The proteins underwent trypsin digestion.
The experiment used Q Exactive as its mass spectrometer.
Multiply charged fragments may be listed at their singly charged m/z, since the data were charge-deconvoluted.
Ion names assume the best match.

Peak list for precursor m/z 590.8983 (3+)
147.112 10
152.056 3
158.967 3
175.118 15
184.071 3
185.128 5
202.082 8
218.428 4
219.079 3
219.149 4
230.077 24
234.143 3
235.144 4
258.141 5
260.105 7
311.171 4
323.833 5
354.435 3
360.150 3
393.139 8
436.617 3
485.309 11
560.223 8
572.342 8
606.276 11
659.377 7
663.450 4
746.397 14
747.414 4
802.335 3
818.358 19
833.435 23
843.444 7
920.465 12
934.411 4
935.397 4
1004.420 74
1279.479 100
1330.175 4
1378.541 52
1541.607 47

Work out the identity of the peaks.
mz,ion
175.118,y(1)+ +R
606.276,y(4)+ +C(cam)RD
818.358,y(6)+ +PD
1004.420,y(8)+ +GE
560.223,y(9)++ +D
1279.479,y(10)+ +C(cam)
1378.541,y(11)+ +V
1541.607,y(12)+ +Y
230.077,b(2)+ +ND
393.139,b(3)+ +Y
202.082,a(2)+
260.105,int. VC(cam)

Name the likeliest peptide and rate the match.
NDYVC(cam)DGEPDC(cam)RDR (99%)

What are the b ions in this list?
b2 and b3.

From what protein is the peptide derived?
Basement membrane proteoglycan (unc-52, Q06561), residues 164 to 177.

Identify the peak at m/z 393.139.
You are looking at b(3)+ at m/z 393.139, which corresponds to the first 3 residues (NDY), charge 1+.